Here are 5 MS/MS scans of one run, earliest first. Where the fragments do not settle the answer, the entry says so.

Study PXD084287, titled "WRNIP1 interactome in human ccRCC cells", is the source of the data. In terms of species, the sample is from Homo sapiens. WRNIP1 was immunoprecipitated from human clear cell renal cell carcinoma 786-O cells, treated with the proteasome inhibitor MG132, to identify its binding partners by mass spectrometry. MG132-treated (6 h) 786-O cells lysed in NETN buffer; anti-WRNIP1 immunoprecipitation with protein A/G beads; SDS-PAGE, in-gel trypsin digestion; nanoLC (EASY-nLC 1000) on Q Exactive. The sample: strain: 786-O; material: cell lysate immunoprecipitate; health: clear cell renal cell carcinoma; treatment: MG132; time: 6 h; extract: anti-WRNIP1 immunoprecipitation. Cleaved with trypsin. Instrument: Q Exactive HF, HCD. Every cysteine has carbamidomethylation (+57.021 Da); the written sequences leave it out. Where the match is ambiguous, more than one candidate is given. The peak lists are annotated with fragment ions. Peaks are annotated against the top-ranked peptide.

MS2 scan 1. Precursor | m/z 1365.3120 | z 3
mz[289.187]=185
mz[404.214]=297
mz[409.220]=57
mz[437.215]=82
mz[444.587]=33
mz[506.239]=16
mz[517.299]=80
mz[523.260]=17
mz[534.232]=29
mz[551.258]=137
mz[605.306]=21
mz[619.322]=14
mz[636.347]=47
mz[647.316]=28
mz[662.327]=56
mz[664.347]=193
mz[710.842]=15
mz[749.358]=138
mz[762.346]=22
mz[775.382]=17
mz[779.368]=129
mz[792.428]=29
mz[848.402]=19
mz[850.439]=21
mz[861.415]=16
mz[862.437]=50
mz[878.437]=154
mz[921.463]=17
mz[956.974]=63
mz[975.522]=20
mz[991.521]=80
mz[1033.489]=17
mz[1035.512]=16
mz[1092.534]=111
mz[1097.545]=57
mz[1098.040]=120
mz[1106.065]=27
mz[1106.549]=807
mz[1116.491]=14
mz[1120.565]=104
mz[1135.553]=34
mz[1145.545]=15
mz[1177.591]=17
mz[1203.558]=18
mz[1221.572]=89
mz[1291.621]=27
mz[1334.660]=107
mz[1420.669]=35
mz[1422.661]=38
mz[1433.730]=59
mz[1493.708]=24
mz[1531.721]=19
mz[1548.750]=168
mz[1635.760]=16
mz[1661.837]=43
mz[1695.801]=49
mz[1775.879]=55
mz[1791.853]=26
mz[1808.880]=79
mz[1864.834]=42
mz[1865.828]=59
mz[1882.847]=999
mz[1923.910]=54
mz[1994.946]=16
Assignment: no peptide assigned

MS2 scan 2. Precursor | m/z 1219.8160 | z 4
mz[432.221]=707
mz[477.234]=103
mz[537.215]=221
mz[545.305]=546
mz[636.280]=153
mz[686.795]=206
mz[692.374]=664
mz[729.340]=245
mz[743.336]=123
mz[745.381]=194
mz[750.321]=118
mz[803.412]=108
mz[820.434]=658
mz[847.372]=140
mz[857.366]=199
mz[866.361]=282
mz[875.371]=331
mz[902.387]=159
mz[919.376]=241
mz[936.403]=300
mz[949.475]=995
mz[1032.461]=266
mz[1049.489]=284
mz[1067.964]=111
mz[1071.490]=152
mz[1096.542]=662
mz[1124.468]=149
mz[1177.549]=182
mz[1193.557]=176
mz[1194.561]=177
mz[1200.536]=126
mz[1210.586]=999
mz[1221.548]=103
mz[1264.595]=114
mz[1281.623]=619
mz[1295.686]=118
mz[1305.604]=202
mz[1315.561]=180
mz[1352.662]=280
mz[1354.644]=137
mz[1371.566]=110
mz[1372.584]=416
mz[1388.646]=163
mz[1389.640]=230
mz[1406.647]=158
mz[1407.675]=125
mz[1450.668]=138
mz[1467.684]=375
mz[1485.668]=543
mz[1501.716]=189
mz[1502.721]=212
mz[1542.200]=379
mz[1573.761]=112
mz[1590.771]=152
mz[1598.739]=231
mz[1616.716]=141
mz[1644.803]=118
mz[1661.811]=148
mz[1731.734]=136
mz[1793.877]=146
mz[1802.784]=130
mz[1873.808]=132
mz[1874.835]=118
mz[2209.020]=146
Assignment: no confident match

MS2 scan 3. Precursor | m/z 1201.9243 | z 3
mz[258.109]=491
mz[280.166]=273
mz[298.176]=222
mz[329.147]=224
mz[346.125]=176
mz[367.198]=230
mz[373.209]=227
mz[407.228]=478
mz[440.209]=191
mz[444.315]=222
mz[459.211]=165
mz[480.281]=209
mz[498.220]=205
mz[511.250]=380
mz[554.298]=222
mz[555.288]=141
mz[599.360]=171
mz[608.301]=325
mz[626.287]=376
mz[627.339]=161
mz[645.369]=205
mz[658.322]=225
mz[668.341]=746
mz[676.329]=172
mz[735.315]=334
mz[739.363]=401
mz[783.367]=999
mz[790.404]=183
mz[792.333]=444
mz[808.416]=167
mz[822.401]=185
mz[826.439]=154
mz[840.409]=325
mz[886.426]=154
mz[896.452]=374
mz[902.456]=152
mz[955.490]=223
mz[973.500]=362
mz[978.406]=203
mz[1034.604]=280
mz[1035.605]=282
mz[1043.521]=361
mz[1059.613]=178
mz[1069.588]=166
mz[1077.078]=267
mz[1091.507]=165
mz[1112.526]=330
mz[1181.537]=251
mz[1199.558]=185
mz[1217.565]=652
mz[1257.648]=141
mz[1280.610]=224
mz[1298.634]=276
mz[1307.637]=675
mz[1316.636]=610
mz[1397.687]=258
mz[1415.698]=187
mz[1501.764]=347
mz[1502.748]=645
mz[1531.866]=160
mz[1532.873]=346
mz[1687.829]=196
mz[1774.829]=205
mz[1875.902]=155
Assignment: no confident match

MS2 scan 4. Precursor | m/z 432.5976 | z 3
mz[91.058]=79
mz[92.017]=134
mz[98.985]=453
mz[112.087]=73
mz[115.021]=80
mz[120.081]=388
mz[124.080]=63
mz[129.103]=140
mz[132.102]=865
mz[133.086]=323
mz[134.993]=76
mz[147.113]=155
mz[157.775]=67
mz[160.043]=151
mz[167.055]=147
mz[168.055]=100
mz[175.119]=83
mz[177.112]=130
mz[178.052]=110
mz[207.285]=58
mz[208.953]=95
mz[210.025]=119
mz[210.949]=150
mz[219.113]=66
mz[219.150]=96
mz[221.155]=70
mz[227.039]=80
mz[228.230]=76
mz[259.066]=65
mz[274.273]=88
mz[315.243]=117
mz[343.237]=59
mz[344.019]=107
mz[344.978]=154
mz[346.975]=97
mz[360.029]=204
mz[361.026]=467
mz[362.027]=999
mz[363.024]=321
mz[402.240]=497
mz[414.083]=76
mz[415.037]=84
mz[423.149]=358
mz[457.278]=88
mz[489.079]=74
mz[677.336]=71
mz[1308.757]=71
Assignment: no peptide assigned

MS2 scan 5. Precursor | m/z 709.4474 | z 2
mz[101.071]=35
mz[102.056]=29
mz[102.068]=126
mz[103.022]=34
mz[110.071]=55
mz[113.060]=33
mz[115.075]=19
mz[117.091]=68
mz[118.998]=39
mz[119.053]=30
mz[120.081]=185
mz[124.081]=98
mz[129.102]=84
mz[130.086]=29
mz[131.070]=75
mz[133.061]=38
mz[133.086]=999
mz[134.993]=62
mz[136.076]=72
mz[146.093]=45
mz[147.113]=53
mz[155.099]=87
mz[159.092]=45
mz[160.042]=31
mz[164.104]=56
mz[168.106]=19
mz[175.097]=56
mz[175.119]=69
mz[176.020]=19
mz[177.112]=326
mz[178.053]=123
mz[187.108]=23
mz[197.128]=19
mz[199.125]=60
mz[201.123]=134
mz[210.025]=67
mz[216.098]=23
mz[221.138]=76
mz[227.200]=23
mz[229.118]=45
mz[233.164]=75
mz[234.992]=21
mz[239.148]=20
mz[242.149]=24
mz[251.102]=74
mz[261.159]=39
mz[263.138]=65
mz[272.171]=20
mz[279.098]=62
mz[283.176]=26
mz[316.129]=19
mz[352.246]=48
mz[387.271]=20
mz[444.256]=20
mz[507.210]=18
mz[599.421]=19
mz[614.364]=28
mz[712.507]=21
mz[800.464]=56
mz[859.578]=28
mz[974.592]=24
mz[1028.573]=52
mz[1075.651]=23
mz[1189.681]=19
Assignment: no confident match